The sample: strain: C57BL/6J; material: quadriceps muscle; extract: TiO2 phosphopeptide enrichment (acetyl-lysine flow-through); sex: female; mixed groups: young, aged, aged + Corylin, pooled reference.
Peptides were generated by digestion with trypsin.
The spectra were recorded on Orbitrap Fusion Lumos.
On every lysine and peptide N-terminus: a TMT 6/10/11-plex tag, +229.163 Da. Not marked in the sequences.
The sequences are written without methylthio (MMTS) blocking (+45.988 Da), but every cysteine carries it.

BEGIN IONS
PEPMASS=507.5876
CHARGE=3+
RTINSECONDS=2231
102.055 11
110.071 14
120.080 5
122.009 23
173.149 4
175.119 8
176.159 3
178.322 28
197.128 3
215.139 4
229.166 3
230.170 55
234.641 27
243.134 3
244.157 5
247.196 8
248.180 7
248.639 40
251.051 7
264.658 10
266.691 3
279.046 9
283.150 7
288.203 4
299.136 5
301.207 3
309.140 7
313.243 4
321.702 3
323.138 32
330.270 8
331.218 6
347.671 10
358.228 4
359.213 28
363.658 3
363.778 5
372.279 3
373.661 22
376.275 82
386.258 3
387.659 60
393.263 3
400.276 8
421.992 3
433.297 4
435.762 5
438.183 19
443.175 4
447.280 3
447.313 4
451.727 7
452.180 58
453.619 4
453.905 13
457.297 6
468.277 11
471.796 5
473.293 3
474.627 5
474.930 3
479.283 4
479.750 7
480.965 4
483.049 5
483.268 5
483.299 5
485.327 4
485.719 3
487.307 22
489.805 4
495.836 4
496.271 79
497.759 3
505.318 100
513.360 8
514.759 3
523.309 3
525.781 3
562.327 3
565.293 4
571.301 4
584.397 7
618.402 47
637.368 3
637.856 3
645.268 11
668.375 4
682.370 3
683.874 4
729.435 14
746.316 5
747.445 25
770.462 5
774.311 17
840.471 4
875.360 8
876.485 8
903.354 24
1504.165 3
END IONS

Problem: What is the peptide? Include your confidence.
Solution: EHCEQ[+0.9840]LEK
ID confidence: firm, 99%

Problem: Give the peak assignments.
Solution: imm. E at 102.055 | imm. H at 110.071 | internal Q[+0.9840]L-CO at 215.139 | cleaved tag at 230.170 | internal Q[+0.9840]L at 243.134 | y2-H2O++ at 244.157 | b2++ at 248.639 | internal CE-CO at 251.051 | internal CE at 279.046 | b3++ at 323.138 | a1+ at 331.218 | b1+ at 359.213 | y1+ at 376.275 | b4++ at 387.659 | b5-H2O++ at 443.175 | b5++ at 452.180 | a2+ at 468.277 | y2-H2O+ at 487.307 | b2+ at 496.271 | y2+ at 505.318 | y3+ at 618.402 | b3+ at 645.268 | y4-H2O+ at 729.435 | a4+ at 746.316 | y4+ at 747.445 | b4+ at 774.311 | a5+ at 875.360 | y5+ at 876.485 | b5+ at 903.354